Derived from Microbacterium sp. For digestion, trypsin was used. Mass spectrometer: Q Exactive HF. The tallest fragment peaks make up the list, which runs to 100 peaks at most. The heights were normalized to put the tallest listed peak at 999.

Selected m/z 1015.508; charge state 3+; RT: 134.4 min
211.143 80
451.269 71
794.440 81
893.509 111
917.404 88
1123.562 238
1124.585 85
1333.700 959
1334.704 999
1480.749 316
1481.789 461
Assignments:
internal PI 211.143
y3 451.269
y6 794.440
y7 893.509
b9 917.404
y9 1123.562
y11 1333.700
y11 iso1 1334.704
Top hit: ATIGNM(ox)SPEFGSTAAIFPIDDVTLEYLR
Match probability: 90%
Lower-ranked matches: none in contention
Molecular formula: C136H210N32O45S
Calculated monoisotopic mass: 3043.4849 Da
Bond coverage: 6 of 27
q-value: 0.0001
Neutral mass: 3043.502 Da